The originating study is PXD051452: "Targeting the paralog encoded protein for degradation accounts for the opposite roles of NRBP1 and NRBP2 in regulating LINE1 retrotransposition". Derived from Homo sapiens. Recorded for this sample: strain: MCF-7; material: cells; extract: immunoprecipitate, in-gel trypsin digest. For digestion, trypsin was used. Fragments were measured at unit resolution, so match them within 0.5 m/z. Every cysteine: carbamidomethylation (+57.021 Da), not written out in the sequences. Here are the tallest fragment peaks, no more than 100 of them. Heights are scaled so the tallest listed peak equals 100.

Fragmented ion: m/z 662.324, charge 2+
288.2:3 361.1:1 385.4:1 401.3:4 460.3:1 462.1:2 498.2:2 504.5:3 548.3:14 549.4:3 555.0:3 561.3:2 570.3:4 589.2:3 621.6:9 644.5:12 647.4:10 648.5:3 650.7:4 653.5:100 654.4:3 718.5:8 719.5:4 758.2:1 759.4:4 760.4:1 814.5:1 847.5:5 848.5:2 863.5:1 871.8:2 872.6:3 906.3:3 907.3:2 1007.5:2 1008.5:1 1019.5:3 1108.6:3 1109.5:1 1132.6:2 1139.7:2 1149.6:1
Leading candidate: QSTCEAVM(+15.99)ILR (very strong, 99%)
PTMs: oxidation on M8
Elemental formula: C53H94N16O19S2
Share of listed intensity explained: 75%
Bond coverage: 7 of 10
Neutral mass: 1322.633 Da
Residues whose order the peaks leave open: Q1-S2, T3-C4, L10-R11
Explained peaks:
288.2 y2
401.3 y3
548.3 y4
549.4 y4 M+1
555.0 y9 2+
589.2 b5-NH3
647.4 y5
648.5 y5 M+1
653.5 precursor-H2O 2+
718.5 y6
719.5 y6 M+1
759.4 b7-NH3
760.4 b7-NH3 M+1
847.5 y7
848.5 y7 M+1
906.3 b8-NH3
907.3 b8-NH3 M+1
1019.5 b9-NH3
1108.6 y9
1109.5 y9 M+1
1132.6 b10-NH3